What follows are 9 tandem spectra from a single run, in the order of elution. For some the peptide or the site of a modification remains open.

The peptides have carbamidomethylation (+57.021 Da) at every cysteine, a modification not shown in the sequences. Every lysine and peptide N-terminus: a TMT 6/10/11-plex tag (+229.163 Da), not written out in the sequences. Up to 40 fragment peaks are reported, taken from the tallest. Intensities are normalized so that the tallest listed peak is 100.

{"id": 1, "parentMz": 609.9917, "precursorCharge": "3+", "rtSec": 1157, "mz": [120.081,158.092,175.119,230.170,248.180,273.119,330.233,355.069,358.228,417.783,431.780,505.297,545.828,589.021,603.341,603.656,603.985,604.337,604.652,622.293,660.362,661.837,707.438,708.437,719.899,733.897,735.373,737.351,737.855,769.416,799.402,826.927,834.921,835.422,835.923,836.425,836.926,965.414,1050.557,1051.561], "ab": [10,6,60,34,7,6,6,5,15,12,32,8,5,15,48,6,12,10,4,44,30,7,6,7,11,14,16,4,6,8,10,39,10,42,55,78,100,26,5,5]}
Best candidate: QFKPMDNFADR as its M+1 isotope
Estimated confidence: 99%
Assignments:
120.08 → Imm-F
158.09 → y1-NH3
175.12 → y1
230.17 → intact tag
273.12 → y2-NH3
330.23 → a1
358.23 → b1
431.78 → b3++
505.30 → b2
545.83 → b5++
603.34 → b6++
603.66 → precursor-H2O+++
603.99 → precursor-NH3+++
622.29 → y5
660.36 → b7++
661.84 → y9++
733.90 → b8++
735.37 → y10++
769.42 → b9++
826.93 → b10++
965.41 → y8

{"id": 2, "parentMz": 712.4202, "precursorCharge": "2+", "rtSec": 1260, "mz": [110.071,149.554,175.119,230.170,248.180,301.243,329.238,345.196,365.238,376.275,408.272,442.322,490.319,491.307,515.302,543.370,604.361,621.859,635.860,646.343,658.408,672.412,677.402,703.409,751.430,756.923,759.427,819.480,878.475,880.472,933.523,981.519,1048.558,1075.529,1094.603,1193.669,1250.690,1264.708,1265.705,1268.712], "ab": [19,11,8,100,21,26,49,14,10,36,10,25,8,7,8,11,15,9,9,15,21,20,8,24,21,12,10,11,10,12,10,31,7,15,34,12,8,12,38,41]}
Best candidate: VITEFNNK as its M+1 isotope
Estimated confidence: 99%
Assignments:
230.17 → intact tag
301.24 → a1
329.24 → b1
376.28 → y1
442.32 → b2
490.32 → y2
543.37 → b3
604.36 → y3
672.41 → b4
703.41 → precursor-NH3++
751.43 → y4
819.48 → b5
880.47 → y5
933.52 → b6
981.52 → y6
1094.60 → y7

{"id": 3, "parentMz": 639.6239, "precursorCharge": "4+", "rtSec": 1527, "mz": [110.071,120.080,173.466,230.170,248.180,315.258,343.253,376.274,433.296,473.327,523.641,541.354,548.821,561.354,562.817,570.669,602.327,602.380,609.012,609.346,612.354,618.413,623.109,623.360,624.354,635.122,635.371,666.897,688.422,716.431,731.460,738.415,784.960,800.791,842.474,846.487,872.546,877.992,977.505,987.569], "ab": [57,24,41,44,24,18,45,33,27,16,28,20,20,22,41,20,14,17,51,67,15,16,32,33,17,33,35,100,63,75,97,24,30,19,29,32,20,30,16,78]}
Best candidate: IPTFLADHVEKN(deam)GLQGK
Estimated confidence: 99%
Assignments:
110.07 → Imm-H
120.08 → Imm-F
230.17 → intact tag
315.26 → a1
343.25 → b1
376.27 → y1
433.30 → y2
523.64 → y10+++
541.35 → b3
561.35 → y3
562.82 → b8++
570.67 → b11+++
602.38 → y7++
609.01 → b12+++
609.35 → b12+++ isotope
612.35 → b9++
623.36 → y13+++
635.12 → precursor-H2O++++
635.37 → precursor-NH3++++
666.90 → y8++
688.42 → b4
716.43 → y9++
731.46 → y5
738.42 → y16+++
784.96 → y10++
842.47 → y11++
846.49 → y6
872.55 → b6
877.99 → y12++
987.57 → b7

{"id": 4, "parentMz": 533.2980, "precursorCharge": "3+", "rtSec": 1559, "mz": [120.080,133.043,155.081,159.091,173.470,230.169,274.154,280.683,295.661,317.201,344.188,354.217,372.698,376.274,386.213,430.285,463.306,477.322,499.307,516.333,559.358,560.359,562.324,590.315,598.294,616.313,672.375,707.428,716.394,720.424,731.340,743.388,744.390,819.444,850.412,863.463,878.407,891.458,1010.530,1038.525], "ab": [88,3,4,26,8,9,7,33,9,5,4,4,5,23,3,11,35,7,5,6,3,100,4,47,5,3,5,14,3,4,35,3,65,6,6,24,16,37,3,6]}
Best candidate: SICPGFFPSK
Estimated confidence: 99%
Assignments:
120.08 → Imm-F
133.04 → Imm-C(cam)
155.08 → int. PG
230.17 → intact tag
280.68 → y3++
317.20 → b1
354.22 → y4++
376.27 → y1
430.29 → b2
463.31 → y2
560.36 → y3
562.32 → a3
590.32 → b3
707.43 → y4
716.39 → a5
744.39 → b5
863.46 → a6
891.46 → b6
1010.53 → a7
1038.53 → b7

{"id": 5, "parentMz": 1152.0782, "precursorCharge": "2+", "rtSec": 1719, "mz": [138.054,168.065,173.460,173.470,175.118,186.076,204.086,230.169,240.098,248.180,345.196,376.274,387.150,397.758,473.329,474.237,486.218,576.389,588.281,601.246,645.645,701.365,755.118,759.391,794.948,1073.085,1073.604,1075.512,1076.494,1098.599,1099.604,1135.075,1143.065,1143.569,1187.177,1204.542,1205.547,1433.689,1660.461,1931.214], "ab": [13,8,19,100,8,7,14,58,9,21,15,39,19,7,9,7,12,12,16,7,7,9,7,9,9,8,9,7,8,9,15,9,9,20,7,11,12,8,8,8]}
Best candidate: DENLGMGEQPDYFSLK as its M+2 isotope
Estimated confidence: 98%
Assignments:
230.17 → intact tag
345.20 → b1
376.27 → y1
474.24 → b2
576.39 → y3
588.28 → b3
701.37 → b4
1098.60 → y7
1099.60 → y7 isotope

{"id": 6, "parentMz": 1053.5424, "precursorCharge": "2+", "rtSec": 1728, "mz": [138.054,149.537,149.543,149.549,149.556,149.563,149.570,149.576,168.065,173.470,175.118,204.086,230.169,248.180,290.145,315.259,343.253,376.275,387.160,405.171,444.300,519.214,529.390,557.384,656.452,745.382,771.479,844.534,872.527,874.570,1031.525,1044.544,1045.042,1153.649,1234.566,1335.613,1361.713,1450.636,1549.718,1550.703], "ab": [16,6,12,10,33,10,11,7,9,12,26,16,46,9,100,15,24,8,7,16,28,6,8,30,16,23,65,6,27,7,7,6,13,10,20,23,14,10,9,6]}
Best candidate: LTIVDTPGYGDLINN(deam)DR
Estimated confidence: 98%
Assignments:
175.12 → y1
230.17 → intact tag
290.15 → y2
315.26 → a1
343.25 → b1
387.16 → y3-H2O
405.17 → y3
444.30 → b2
519.21 → y4
529.39 → a3
557.38 → b3
656.45 → b4
745.38 → y6
771.48 → b5
844.53 → a6
872.53 → b6
1044.54 → precursor-H2O++
1045.04 → precursor-NH3++
1234.57 → y11
1335.61 → y12
1361.71 → b11
1450.64 → y13
1549.72 → y14

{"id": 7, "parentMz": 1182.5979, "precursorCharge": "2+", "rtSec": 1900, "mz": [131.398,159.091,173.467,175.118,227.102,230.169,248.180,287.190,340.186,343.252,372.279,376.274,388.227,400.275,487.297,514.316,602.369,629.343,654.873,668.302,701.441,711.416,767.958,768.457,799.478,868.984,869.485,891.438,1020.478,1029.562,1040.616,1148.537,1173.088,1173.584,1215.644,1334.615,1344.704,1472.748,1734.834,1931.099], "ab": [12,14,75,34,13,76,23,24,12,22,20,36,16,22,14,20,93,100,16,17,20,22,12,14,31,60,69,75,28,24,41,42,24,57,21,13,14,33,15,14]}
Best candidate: GLNDFDEQWTEAQIVAAAR as its M+1 isotope
Estimated confidence: 99%
Assignments:
159.09 → Imm-W
175.12 → y1
230.17 → intact tag
287.19 → b1
372.28 → a2
388.23 → y4
400.28 → b2
487.30 → y5
514.32 → b3
629.34 → b4
711.42 → y7-NH3
799.48 → y8
891.44 → b6
1020.48 → b7
1029.56 → y10
1148.54 → b8
1173.09 → precursor-H2O++
1173.58 → precursor-NH3++
1215.64 → y11
1334.62 → b9
1472.75 → y13
1734.83 → y15

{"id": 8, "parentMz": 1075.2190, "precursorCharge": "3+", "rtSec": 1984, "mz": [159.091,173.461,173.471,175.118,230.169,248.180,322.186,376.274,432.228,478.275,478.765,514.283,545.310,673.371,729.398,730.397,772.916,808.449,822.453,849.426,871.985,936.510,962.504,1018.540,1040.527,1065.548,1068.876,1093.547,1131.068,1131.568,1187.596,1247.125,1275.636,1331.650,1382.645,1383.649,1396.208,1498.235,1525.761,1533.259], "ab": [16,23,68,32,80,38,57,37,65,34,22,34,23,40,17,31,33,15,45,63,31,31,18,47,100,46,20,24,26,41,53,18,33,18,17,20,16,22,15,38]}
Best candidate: SDLQGPGSTDKVVEEEMLPVMAEFR as its M+1 isotope
Estimated confidence: 99%
Assignments:
175.12 → y1
230.17 → intact tag
322.19 → y2
432.23 → b2
545.31 → b3
673.37 → b4
730.40 → b5
772.92 → b11++
822.45 → b12++
849.43 → y7
871.99 → b13++
936.51 → b14++
962.50 → y8
1018.54 → y15++
1065.55 → b16++
1068.88 → precursor-H2O+++
1093.55 → y9
1131.07 → b17++
1131.57 → b17++ isotope
1247.13 → y20++
1275.64 → y21++
1396.21 → y23++

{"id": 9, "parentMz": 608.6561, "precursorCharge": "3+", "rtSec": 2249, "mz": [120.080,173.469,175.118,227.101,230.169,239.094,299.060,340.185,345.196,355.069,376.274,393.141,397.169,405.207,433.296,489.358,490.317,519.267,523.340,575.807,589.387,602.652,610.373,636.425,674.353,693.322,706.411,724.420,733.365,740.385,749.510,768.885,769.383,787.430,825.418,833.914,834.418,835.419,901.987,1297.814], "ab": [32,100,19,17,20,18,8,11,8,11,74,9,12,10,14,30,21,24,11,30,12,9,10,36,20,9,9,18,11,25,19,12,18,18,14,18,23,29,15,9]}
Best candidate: no peptide assigned

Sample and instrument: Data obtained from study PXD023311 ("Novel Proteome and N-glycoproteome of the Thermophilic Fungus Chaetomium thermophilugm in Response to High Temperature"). The sample was prepared from Thermochaetoides thermophila. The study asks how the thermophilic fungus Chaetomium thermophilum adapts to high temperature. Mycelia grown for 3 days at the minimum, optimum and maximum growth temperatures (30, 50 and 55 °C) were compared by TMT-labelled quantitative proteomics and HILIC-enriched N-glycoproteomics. Protease used: trypsin. Spectra were recorded on Q Exactive Plus using HCD fragmentation.